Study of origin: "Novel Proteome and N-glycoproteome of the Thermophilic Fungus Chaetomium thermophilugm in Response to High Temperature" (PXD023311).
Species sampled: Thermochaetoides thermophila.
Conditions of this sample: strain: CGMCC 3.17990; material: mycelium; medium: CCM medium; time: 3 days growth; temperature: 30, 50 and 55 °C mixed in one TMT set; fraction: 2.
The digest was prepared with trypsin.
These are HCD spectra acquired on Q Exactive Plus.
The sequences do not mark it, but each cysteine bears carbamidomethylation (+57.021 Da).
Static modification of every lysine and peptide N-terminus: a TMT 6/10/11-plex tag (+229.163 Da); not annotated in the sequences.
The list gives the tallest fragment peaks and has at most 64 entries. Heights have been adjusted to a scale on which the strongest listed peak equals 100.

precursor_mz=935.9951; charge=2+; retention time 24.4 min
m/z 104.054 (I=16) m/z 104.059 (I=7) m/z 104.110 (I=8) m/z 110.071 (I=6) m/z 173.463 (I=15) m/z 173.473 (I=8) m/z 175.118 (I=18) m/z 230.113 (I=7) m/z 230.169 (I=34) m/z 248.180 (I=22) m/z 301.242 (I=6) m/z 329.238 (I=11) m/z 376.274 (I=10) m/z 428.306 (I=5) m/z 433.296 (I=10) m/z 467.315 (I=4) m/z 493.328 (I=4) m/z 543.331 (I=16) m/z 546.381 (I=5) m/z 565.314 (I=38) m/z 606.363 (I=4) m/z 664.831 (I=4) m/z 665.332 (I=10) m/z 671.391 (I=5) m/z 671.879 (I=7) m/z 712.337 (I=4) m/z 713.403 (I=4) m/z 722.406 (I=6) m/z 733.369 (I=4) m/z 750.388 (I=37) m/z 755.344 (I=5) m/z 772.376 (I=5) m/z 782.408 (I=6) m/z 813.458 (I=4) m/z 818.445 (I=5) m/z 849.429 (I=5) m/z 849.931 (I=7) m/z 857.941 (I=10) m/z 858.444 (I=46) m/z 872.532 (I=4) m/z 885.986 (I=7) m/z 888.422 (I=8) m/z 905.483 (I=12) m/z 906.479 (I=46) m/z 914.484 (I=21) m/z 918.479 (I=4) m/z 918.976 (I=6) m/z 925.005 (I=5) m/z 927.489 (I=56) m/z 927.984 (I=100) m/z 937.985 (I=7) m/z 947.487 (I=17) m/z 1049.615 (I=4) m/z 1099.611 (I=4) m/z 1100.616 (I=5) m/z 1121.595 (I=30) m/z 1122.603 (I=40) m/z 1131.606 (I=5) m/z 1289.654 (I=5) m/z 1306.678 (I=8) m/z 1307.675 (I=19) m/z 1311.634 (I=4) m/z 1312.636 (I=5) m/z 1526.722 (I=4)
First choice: VVDQVTLDQVYGGAR + a sodium ion in place of a proton (+21.982 Da) (site open), doubtful
Neutral mass: 1869.976 Da
Explained peaks: 1122.603 -> b8 M+1, 565.314 -> b3, 750.388 -> y7, 230.169 -> tag ion, 1121.595 -> b8, 175.118 -> y1, 329.238 -> b1, 1306.678 -> y12, 301.242 -> a1, 428.306 -> b2, 1289.654 -> y12-NH3